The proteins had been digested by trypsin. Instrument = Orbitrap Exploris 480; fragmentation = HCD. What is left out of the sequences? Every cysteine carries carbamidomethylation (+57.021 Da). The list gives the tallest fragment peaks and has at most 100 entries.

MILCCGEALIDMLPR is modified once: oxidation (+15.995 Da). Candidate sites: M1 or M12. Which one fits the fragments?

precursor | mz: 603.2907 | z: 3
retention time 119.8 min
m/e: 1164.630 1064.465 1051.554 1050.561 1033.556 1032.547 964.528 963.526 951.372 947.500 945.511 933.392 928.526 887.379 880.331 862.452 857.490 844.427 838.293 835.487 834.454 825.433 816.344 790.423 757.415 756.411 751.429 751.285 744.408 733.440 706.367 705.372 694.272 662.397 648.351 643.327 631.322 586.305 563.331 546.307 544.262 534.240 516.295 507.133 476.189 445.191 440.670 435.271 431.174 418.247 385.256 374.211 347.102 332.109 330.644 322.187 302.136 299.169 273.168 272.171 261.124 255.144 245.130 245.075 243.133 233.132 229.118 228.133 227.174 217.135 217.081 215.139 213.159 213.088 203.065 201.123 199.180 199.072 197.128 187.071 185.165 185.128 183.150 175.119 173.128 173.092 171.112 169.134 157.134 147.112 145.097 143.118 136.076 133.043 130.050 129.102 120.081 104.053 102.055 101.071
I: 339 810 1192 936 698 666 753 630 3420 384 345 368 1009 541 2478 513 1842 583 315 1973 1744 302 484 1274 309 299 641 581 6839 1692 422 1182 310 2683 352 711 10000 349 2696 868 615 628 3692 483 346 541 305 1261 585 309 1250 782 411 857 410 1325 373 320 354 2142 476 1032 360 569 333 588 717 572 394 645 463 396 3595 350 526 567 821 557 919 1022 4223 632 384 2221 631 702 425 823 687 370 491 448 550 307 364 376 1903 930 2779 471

The site turns out to be M1: M[Oxidation]ILCCGEALIDMLPR. Placement on M1 fits y4 at 516.295, y5 at 631.322 and y6 at 744.408; placement on M12 does not.

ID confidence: 0.99
What each peak is: {"102.055": "imm E", "104.053": "imm M", "133.043": "imm C(cam)", "175.119": "y1", "197.128": "b2-CH4SO", "233.132": "a2", "255.144": "y2-NH3", "261.124": "b2", "272.171": "y2", "347.102": "CGE internal", "374.211": "b3", "385.256": "y3", "507.133": "CCGE internal", "516.295": "y4", "534.240": "b4", "631.322": "y5", "694.272": "b5", "744.408": "y6", "751.285": "b6", "857.490": "y7", "880.331": "b7", "887.379": "b8-CH4SO", "928.526": "y8", "951.372": "b8", "1064.465": "b9"}
Further peaks fit a co-eluting peptide: VLVSDELSETAVQIFR, 3+, precursor 602.66. Ions: b2 213.159, y2 322.187, y3 435.271, y4 563.331, b6 643.327, y5 662.397, b7 756.411, y8 963.526, y9 1050.561